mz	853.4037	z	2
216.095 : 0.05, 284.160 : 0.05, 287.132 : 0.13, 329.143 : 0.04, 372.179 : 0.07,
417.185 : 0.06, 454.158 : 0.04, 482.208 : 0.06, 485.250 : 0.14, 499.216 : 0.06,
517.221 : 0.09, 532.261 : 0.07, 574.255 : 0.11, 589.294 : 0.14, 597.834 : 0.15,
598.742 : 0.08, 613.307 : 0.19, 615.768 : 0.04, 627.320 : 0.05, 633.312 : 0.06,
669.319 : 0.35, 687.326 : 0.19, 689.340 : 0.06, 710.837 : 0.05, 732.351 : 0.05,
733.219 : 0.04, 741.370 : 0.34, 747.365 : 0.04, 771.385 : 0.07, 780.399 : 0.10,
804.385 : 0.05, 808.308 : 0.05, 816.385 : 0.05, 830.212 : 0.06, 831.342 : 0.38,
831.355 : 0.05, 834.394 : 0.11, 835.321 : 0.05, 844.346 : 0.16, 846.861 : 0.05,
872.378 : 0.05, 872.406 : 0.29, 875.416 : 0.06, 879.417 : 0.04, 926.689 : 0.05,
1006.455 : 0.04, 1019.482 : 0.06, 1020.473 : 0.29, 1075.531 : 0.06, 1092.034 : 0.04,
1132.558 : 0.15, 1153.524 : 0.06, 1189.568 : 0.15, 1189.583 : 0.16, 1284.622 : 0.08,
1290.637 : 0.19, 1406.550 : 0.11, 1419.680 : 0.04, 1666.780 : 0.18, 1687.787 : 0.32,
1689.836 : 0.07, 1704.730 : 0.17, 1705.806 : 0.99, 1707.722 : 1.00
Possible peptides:
  SGAAETGLFMQQYFR (99%)
Modified residues: none; Elemental formula: C76H112N20O23S; Precursor error: -0.1 ppm; Bond coverage: 10 of 14; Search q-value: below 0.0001; Species: Caulobacter vibrioides; Observed mass: 1704.793 Da
Peak labels: 485.250 [y3], 613.307 [y4], 741.370 [y5], 872.406 [y6], 1019.482 [y7], 1132.558 [y8], 1189.583 [y9], 1290.637 [y10], 1419.680 [y11], 216.095 [b3], 287.132 [b4], 517.221 [b6], 574.255 [b7], 687.326 [b8], 834.394 [b9], 499.216 [b6-H2O], 669.319 [b8-H2O], 816.385 [b9-H2O], 1705.806 [precursor], 329.143 [int(GAAE)]

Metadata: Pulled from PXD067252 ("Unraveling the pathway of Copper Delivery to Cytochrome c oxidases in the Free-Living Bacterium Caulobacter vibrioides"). The biological material was derived from Caulobacter vibrioides NA1000. Peptides were produced with trypsin as the protease. Acquisition was done on timsTOF Pro.